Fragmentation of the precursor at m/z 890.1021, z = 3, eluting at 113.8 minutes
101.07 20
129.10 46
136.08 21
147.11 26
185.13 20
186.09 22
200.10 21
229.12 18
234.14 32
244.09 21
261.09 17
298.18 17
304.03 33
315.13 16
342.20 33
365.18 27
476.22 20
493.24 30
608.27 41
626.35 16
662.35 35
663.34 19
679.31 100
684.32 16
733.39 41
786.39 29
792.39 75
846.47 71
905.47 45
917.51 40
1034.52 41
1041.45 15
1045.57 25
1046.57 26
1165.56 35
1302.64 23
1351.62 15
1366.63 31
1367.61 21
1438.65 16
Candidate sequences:
1. KYEQIALAQGQSDAMELIAN[Deamidated]QMSK: 99%
PTMs: deamidation on N20 | Mass error: -1.5 ppm | Matched intensity: 76% | Backbone bonds with an ion: 17 of 23 | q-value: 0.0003 | Taxon: Helicobacter cinaedi | Precursor neutral mass: 2667.284 Da
Fragment ions: imm Q (101.07), y1-H2O+ (129.10), imm Y (136.08), y1+ (147.11), IA internal (185.13), QG internal (186.09), AQ internal (200.10), y2+ (234.14), N[Deamidated]Q internal (244.09), ME internal (261.09), AN[Deamidated]Q internal (315.13), y3+ (365.18), y4-NH3+ (476.22), y4+ (493.24), y5+ (608.27), b5+ (662.35), y6+ (679.31), b6+ (733.39), y7+ (792.39), b7+ (846.47), y8+ (905.47), b8+ (917.51), y9+ (1034.52), b9+ (1045.57), y10+ (1165.56), y12+ (1351.62), y13+ (1438.65)

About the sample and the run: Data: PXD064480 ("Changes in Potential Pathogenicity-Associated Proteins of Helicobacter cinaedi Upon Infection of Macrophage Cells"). Sample origin: Helicobacter cinaedi CCUG 18818 = ATCC BAA-847. Sample conditions: strain: ATCC BAA-847. Peptides were generated by digestion with trypsin. Mass spectrometer: Q Exactive HF.